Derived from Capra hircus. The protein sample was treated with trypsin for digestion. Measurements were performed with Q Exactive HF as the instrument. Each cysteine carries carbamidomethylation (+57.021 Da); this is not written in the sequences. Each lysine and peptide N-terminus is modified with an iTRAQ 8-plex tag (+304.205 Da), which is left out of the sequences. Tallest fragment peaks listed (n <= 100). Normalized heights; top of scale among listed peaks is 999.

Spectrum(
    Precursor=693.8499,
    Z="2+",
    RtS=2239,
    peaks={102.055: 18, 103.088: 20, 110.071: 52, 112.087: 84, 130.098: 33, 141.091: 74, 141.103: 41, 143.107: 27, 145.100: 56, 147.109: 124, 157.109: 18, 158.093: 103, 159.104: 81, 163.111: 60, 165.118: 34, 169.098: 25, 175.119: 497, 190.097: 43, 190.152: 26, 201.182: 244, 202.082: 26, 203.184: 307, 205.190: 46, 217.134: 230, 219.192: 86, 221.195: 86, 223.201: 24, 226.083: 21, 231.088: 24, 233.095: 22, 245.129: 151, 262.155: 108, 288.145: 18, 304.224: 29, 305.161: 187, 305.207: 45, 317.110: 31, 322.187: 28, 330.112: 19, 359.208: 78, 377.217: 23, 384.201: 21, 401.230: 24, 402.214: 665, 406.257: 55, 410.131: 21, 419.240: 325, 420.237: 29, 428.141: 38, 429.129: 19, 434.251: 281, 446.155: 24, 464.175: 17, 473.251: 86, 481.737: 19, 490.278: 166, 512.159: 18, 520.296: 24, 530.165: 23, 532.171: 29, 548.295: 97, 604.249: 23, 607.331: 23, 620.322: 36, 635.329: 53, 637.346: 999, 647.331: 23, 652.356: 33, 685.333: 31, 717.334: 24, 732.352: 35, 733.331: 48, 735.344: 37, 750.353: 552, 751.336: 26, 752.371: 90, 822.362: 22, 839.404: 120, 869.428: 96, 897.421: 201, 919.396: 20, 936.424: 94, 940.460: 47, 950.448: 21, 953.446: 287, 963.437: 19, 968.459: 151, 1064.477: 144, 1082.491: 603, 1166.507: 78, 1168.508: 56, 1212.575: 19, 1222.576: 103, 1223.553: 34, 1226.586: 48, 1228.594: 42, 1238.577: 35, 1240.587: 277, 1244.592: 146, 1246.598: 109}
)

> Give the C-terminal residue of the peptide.
Arginine, written R.

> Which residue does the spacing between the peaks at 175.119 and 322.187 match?
A residue mass of 147.068, that of phenylalanine (F), matches the observed gap of 147.068.

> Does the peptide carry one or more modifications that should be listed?
The answer is no.

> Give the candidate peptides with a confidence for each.
ENSDFAPFR (0.99)

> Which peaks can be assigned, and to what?
imm E 102.06, imm R-NH3 112.09, internal AP-CO 141.10, y1-H2O 157.11, y1-NH3 158.09, internal AP 169.10, y1 175.12, internal NS 202.08, internal PF-CO 217.13, internal PF 245.13, y2-NH3 305.16, internal NSD 317.11, y2 322.19, y3-H2O 401.23, y3-NH3 402.21, a1 406.26, y3 419.24, b1 434.25, internal NSDF 464.18, y4-NH3 473.25, y4 490.28, a2 520.30, b2 548.30, a3 607.33, y5-NH3 620.32, b3 635.33, y5 637.35, prec-NH3²⁺ 685.33, b4-H2O 732.35, b4-NH3 733.33, y6-NH3 735.34, b4 750.35, y6 752.37, y7 839.40, a5 869.43, b5 897.42, y8-NH3 936.42, a6 940.46, b6-H2O 950.45, y8 953.45, b6 968.46, b8 1212.58

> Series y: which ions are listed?
y1, y2, y3, y4, y5, y6, y7 and y8.